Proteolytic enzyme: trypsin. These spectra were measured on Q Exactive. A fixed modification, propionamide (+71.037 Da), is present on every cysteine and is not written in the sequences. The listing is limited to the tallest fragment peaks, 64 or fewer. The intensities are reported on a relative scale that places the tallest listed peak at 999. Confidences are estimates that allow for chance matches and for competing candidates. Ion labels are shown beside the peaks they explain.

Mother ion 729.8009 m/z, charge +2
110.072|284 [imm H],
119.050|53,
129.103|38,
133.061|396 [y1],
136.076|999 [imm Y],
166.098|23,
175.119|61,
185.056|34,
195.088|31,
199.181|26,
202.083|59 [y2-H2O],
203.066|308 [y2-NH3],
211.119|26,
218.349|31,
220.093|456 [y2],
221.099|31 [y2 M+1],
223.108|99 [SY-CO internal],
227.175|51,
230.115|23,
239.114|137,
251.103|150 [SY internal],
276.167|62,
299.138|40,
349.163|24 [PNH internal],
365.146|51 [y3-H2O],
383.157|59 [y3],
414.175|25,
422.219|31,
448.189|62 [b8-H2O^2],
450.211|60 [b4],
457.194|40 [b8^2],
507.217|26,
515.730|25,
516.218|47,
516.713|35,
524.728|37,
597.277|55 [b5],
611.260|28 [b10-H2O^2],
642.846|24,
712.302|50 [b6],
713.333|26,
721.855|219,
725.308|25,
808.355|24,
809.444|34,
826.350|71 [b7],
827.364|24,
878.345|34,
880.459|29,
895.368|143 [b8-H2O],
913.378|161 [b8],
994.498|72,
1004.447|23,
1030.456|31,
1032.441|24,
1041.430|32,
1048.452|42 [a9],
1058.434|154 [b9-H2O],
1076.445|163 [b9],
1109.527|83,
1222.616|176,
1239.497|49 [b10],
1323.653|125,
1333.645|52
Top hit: TPNHFDNSYYSN
Conf.: 99%
Modifications: none
Chemical formula: C64H83N17O23
Theoretical neutral mass: 1457.5848 Da
Error: +1.7 ppm
Explained intensity: 68%
Protein match: Peroxidase (PIB30_056027, A0ABU6UIR5)
Protein positions: 247-258
Neutral mass: 1457.587 Da
Specificity: one end was not made by the enzyme